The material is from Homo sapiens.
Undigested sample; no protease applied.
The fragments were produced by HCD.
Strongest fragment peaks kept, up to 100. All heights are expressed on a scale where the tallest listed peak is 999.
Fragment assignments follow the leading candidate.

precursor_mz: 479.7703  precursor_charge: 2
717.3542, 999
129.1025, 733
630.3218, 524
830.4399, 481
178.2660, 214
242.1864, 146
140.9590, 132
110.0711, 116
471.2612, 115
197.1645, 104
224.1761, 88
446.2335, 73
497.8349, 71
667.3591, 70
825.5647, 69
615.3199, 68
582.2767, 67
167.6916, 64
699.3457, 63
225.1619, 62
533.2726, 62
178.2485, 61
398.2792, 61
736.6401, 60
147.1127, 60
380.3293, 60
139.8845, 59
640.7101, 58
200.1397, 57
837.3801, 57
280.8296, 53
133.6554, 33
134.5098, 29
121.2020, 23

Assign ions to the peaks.
| m/z | ion |
|---|---|
| 224.1761 | b2-H2O+ |
| 225.1619 | b2-NH3+ |
| 242.1864 | b2+ |
| 446.2335 | y4+ |
| 471.2612 | parent-NH3++ |
| 533.2726 | y5+ |
| 630.3218 | y6+ |
| 699.3457 | y7-H2O+ |
| 717.3542 | y7+ |
| 830.4399 | y8+ |

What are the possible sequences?
KLSPSPSSR (99%)

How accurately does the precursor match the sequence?
That is an error of +1.8 ppm, since the calculated m/z is 479.7694.